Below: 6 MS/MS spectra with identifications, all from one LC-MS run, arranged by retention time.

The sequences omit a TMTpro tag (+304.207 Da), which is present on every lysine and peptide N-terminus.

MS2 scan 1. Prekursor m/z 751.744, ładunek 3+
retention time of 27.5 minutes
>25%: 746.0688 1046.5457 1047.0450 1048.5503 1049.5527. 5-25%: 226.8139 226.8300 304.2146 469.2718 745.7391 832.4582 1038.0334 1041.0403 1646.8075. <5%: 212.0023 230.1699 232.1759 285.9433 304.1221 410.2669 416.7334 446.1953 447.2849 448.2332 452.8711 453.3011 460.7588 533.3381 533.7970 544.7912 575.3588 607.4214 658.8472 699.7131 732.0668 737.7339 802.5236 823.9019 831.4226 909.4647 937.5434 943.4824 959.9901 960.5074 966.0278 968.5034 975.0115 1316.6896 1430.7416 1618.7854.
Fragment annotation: y2^2 304.21 | b4^2 416.73 | y5-NH3^2 460.76 | y5^2 469.27 | y6^2 533.80 | b6^2 544.79 | b2 575.36 | y2 607.42 | b8^2 658.85 | p-H2O^3 745.74 | p-NH3^3 746.07 | b11^2 823.90 | y11-NH3^2 831.42 | b4 832.46 | y12-NH3^2 909.46 | y5 937.54 | b5-NH3 943.48 | b5 960.51 | y6-NH3 1049.55 | b8 1316.69 | b9 1430.74 | b11 1646.81
Sequence: NRQEQQVENSEKR, probability 99%
Mods: only the fixed ones; Formula: C80[13C]14H159N27[15N]4O32; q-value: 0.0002; Species: Bdellovibrio bacteriovorus

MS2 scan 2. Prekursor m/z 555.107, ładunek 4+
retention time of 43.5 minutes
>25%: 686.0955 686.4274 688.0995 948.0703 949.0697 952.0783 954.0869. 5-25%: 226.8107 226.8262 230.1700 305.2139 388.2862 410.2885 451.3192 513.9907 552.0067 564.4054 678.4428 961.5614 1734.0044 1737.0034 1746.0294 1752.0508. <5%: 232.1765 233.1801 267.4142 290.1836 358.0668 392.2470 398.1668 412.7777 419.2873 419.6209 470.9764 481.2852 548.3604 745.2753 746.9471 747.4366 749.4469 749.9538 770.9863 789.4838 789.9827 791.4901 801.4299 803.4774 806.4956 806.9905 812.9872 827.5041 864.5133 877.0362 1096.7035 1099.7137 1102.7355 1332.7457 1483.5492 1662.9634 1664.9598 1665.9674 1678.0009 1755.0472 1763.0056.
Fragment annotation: whole tag 305.21 | b1 392.25 | b2^2 412.78 | b3^3 419.62 | y1 451.32 | b5^3 470.98 | y6^2 481.29 | b6^3 513.99 | b7^3 552.01 | y2 564.41 | y3 678.44 | y4-H2O 789.48 | b7^2 827.50 | y5 864.51 | y6 961.56
Sequence: SKKPGENIK, probability 90%
Mods: only the fixed ones; Formula: C75[13C]28H177N17[15N]8O26; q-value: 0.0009; Species: Bdellovibrio bacteriovorus

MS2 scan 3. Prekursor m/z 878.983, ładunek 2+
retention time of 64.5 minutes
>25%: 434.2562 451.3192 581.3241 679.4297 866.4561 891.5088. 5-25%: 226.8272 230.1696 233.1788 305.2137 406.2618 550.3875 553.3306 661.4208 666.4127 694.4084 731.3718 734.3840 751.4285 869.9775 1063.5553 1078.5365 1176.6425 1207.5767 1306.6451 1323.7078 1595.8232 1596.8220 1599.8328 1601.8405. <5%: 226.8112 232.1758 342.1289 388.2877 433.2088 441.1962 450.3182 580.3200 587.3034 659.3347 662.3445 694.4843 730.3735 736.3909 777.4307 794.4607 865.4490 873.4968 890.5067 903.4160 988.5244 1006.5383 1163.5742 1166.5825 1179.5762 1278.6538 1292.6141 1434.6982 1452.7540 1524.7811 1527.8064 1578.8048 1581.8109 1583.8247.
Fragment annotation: whole tag 305.21 | PDE internal 342.13 | a1 406.26 | FIGD internal 433.21 | b1 434.26 | PDEV internal 441.20 | y1 451.32 | y2 550.39 | a2 553.33 | b2 581.32 | y3-H2O 661.42 | a3 666.41 | y3 679.43 | b3 694.41 | b4 751.43 | y4-NH3 777.43 | y4 794.46 | b5 866.46 | p-H2O^2 869.98 | y5-H2O 873.50 | y5 891.51 | y6-H2O 988.52 | y6 1006.54 | y7 1063.56 | b7 1078.54 | y8 1176.64 | a8 1179.58 | b8 1207.58 | a9 1278.65 | b9 1306.65 | y9 1323.71
Sequence: EFIGDPDEVK, probability 99%
Mods: only the fixed ones; Formula: C67[13C]14H127N13[15N]4O25; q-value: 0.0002; Species: Bdellovibrio bacteriovorus

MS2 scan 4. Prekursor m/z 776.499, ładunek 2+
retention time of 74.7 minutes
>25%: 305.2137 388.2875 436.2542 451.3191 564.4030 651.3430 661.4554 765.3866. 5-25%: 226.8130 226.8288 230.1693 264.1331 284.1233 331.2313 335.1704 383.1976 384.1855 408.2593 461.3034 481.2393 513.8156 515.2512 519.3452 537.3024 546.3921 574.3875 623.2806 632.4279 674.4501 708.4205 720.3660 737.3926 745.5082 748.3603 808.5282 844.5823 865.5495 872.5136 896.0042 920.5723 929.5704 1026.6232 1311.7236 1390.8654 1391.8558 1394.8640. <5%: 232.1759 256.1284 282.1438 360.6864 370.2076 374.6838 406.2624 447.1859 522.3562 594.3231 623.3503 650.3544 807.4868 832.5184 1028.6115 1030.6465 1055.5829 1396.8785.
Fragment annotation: whole tag 305.21 | b1 406.26 | y1 451.32 | b2 519.35 | y2 522.36 | b3 632.43 | y4 708.42 | b4 745.51 | y5 807.49 | b5 844.58 | y6 920.57 | b7 1030.65
Sequence: TLILVGEAK, probability 99%
Mods: only the fixed ones; Formula: C59[13C]14H128N12[15N]4O19; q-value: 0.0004; Species: Bdellovibrio bacteriovorus
Looks chimeric with: MTNNPPSAQIKPGEYGFPLK, charge 4, m/z 776.19; its peaks: b2 537.30 | y2 564.40 | b3 651.34 | y3 661.46 | b4 765.39 | y4 808.53 | y5 865.55 | y6 1028.61 | y9 1311.72

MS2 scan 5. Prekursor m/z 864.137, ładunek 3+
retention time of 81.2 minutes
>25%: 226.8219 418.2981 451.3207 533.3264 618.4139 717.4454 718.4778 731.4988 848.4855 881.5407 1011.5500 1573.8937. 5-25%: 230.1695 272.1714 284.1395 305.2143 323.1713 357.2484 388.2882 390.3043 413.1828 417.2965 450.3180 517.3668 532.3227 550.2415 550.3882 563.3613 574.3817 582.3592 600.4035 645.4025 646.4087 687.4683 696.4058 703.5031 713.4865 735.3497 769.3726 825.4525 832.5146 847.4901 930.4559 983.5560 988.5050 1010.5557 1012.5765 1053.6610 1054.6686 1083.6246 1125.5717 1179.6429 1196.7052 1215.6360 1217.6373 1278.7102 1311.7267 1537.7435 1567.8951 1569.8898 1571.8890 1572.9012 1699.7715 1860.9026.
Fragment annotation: whole tag 305.21 | PPQ internal 323.17 | a1 390.30 | PWE internal 413.18 | b1 418.30 | y1 451.32 | b2 517.37 | PWEH internal 550.24 | y2 582.36 | b3-H2O 600.40 | b3 618.41 | y3 696.41 | a4 703.50 | b4-H2O 713.49 | b4 731.50 | PPQPWE internal 735.35 | y9^2 769.37 | y4 825.45 | y12^2 930.46 | y5 988.51 | b7 1053.66 | b7 isotope 1054.67 | y6 1125.57 | y9 1537.74
Sequence: LVTLPPQPWEHYENMK, probability 99%
Mods: only the fixed ones; Formula: C108[13C]14H186N24[15N]4O31S; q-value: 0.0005; Species: Bdellovibrio bacteriovorus
Looks chimeric with: IDLAMYPAVK, charge 2, m/z 865.01; its peaks: b2 533.33 | y2 550.39 | b3 646.41 | b4 717.45 | y4 718.48 | b5 848.49 | y5 881.54 | b6 1011.55 | y6 1012.58 | y7 1083.62 | b8 1179.64 | y8 1196.71 | b9 1278.71 | y9 1311.73

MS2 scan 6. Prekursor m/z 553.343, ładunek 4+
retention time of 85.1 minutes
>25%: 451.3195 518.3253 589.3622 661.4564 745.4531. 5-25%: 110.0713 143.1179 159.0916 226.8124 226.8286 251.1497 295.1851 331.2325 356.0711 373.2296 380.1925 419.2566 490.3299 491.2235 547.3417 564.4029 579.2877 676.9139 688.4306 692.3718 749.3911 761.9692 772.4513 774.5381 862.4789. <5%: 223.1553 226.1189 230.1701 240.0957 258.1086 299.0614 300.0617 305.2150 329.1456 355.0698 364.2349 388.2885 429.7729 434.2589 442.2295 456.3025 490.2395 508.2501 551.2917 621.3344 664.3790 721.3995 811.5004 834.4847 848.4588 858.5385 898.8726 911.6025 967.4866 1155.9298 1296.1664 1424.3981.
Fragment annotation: Imm-H 110.07 | LH-CO internal 223.16 | QE-H2O internal 240.10 | LH internal 251.15 | QE internal 258.11 | whole tag 305.22 | AQE internal 329.15 | y3^2 331.23 | LHI internal 364.23 | ELH internal 380.19 | b2 419.26 | LAQE internal 442.23 | y1 451.32 | y5^2 456.30 | a3 490.33 | QELH internal 508.25 | b3 518.33 | y2 564.40 | b4 589.36 | y3 661.46 | y9^2 676.91 | b5 688.43 | b6 745.45 | y11^2 761.97 | y4 774.54 | y12^2 811.50 | b7 858.54 | y5 911.60
Sequence: GGVAVGLAQELHIPIK, probability 99%
Mods: only the fixed ones; Formula: C89[13C]14H174N22[15N]4O26; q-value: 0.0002; Species: Bdellovibrio bacteriovorus

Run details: The sample was obtained from Bdellovibrio bacteriovorus HD100. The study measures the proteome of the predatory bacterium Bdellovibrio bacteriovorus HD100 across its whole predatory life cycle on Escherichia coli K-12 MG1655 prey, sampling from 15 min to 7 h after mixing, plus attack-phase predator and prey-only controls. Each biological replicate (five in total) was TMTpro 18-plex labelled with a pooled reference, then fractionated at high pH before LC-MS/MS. Sample details: strain: HD100 and K-12 MG1655; material: cell pellet; genotype: wild type; medium: Ca/HEPES buffer. The proteins had been digested by trypsin. Run on Orbitrap Fusion Lumos.